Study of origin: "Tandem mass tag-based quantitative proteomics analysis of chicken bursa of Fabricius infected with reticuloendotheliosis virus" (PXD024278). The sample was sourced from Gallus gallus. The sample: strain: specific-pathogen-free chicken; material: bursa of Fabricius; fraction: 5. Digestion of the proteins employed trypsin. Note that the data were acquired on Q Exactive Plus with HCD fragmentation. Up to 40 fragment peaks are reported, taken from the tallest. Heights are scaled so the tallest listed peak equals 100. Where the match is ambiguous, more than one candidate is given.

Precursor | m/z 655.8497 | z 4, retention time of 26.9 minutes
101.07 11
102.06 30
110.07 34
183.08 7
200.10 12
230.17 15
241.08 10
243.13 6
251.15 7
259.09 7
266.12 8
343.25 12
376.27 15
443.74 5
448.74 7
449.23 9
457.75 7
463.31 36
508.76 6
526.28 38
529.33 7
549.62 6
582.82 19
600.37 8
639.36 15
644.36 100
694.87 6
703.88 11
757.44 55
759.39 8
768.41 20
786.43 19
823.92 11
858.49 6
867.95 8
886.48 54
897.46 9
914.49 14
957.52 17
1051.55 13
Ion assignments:
- 101.07: imm. Q
- 102.06: imm. E
- 110.07: imm. H
- 200.10: internal AQ
- 230.17: cleaved tag
- 241.08: internal EE-H2O
- 243.13: internal LE
- 251.15: internal LH
- 259.09: internal EE
- 266.12: internal HQ
- 343.25: b1
- 376.27: y1
- 448.74: y6-H2O++
- 449.23: y6-NH3++
- 457.75: y6++
- 463.31: y2
- 526.28: y7++
- 529.33: b2
- 582.82: y8++
- 600.37: y3
- 639.36: y9++
- 644.36: b3
- 694.87: y10-H2O++
- 703.88: y10++
- 757.44: b4
- 759.39: y11-H2O++
- 768.41: y11++
- 786.43: y5
- 823.92: y12-NH3++
- 858.49: a5
- 867.95: y13++
- 886.48: b5
- 897.46: y6-NH3
- 914.49: y6
- 957.52: b6
- 1051.55: y7
Potential peptides:
1) [+229.1629]-LWDLEAQEEILHQEGHSK[+229.1629] | 99%
Mods: a TMT 6/10/11-plex tag on the N-terminus and a TMT 6/10/11-plex tag on K18
Chemical formula: C111[13C]8H184N28[15N]2O36
Calculated mass: 2619.3699 Da
Explained intensity: 96%
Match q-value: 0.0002
Protein: U4/U6 small nuclear ribonucleoprotein Prp4 (PRPF4, A0A8V1AGK5)
Residues: 448-465
Species: Gallus gallus